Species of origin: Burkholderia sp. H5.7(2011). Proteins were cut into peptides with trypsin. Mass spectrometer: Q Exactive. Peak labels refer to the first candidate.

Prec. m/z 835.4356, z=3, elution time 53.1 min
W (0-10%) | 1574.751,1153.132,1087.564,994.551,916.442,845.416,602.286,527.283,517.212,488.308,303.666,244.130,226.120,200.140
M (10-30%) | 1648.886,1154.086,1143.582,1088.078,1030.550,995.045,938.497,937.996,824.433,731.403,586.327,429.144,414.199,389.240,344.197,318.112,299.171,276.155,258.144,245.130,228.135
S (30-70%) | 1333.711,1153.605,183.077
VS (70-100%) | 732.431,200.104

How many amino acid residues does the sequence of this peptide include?
Length: 22 residues.

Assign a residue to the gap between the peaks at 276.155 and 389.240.
Delta = 113.085; match: leucine or isoleucine (L/I) (residue mass 113.084).

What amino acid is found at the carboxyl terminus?
Lysine, written K.

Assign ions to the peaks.
276.155 -> y2 +EK, 389.240 -> y3 +L, 488.308 -> y4 +V, 732.431 -> y6 +PF, 1333.711 -> y11, 731.403 -> y12(2+) +K, 824.433 -> y14(2+) +AD, 937.996 -> y16(2+) +NI, 994.551 -> y17(2+) +I, 1087.564 -> y19(2+) +DA, 200.104 -> b2 +AQ, 517.212 -> b5 +MDA, 258.144 -> y2-H2O, 183.077 -> b2-NH3, 429.144 -> b4-NH3, 200.140 -> internal IN-CO, 228.135 -> internal IN, 244.130 -> internal DK, 245.130 -> internal PF, 299.171 -> internal AIN, 318.112 -> internal MDA, 344.197 -> internal PFV, 414.199 -> internal DAIN, 586.327 -> internal PFVLE, 602.286 -> internal PEDFI, 938.497 -> y16(2+) isotope, 995.045 -> y17(2+) isotope

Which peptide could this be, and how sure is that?
AQMDAINIADKPEDFIPFVLEK (confidence 0.99)